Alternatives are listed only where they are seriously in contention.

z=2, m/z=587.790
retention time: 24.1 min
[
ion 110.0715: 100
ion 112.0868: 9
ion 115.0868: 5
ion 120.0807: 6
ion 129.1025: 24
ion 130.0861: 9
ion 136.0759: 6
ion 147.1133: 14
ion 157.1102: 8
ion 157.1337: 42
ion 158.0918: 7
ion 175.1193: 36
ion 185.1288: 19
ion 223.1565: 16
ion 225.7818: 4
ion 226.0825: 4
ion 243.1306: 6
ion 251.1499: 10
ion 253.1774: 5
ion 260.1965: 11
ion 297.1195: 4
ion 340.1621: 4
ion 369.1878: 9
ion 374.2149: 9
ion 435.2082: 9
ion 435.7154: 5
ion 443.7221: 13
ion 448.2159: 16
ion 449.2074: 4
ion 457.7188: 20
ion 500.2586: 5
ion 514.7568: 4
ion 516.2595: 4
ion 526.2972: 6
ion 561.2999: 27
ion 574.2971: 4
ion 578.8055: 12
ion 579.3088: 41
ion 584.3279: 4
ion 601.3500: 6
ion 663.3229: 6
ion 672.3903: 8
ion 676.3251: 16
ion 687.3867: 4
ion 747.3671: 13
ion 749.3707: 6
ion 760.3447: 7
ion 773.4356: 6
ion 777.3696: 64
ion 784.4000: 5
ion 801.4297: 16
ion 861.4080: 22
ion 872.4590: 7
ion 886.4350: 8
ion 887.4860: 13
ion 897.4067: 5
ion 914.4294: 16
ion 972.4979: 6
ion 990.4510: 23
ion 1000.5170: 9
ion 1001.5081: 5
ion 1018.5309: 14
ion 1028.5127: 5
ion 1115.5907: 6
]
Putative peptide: ALENADLGTDR
Confidence: 0.99
Mods: none
Formula: C47H79N15O20
Matched intensity: 28%
Cleavages seen: 7 of 10
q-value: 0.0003
Fragment annotation:
[
ion 110.0715: 100 = ?
ion 112.0868: 9 = imm. R-NH3
ion 115.0868: 5 = ?
ion 120.0807: 6 = ?
ion 129.1025: 24 = ?
ion 130.0861: 9 = ?
ion 136.0759: 6 = ?
ion 147.1133: 14 = ?
ion 157.1102: 8 = y1-H2O
ion 157.1337: 42 = a2
ion 158.0918: 7 = y1-NH3
ion 175.1193: 36 = y1
ion 185.1288: 19 = b2
ion 223.1565: 16 = ?
ion 225.7818: 4 = ?
ion 226.0825: 4 = ?
ion 243.1306: 6 = ?
ion 251.1499: 10 = ?
ion 253.1774: 5 = ?
ion 260.1965: 11 = ?
ion 297.1195: 4 = ?
ion 340.1621: 4 = ?
ion 369.1878: 9 = ?
ion 374.2149: 9 = ?
ion 435.2082: 9 = ?
ion 435.7154: 5 = ?
ion 443.7221: 13 = ?
ion 448.2159: 16 = y4
ion 449.2074: 4 = ?
ion 457.7188: 20 = ?
ion 500.2586: 5 = ?
ion 514.7568: 4 = ?
ion 516.2595: 4 = ?
ion 526.2972: 6 = ?
ion 561.2999: 27 = y5
ion 574.2971: 4 = ?
ion 578.8055: 12 = ?
ion 579.3088: 41 = ?
ion 584.3279: 4 = ?
ion 601.3500: 6 = ?
ion 663.3229: 6 = ?
ion 672.3903: 8 = ?
ion 676.3251: 16 = y6
ion 687.3867: 4 = ?
ion 747.3671: 13 = y7
ion 749.3707: 6 = ?
ion 760.3447: 7 = ?
ion 773.4356: 6 = ?
ion 777.3696: 64 = ?
ion 784.4000: 5 = ?
ion 801.4297: 16 = ?
ion 861.4080: 22 = y8
ion 872.4590: 7 = ?
ion 886.4350: 8 = ?
ion 887.4860: 13 = ?
ion 897.4067: 5 = ?
ion 914.4294: 16 = ?
ion 972.4979: 6 = ?
ion 990.4510: 23 = y9
ion 1000.5170: 9 = ?
ion 1001.5081: 5 = ?
ion 1018.5309: 14 = ?
ion 1028.5127: 5 = ?
ion 1115.5907: 6 = ?
]

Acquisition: The proteins had been digested by trypsin. Dissociation method: HCD.